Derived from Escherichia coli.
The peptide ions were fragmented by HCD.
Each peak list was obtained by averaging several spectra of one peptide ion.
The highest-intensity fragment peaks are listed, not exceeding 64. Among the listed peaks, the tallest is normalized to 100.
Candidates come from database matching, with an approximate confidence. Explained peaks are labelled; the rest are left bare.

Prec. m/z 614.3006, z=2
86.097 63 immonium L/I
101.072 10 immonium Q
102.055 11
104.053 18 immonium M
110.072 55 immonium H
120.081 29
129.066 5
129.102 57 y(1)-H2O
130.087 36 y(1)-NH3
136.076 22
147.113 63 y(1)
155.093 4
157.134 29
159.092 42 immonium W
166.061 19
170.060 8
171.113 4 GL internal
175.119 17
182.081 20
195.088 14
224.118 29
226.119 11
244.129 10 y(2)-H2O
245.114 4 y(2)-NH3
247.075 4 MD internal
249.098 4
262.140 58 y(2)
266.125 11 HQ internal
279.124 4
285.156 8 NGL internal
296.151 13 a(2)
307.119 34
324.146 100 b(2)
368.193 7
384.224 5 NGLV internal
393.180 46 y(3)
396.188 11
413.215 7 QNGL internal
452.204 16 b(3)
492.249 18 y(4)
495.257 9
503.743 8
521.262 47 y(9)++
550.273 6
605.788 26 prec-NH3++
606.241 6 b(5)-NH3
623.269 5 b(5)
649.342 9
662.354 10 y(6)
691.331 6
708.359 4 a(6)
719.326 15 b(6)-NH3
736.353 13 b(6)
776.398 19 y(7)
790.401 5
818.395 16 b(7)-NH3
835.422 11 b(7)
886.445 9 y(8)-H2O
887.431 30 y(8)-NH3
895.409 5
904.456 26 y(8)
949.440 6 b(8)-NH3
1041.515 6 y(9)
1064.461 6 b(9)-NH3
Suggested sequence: WHQNGLVMDK, probability 0.99
Cleavages seen: 9 of 9
Protein match: Aminopeptidase N (pepN, P04825)
Protein positions: 739-748
Order not shown by the fragments: none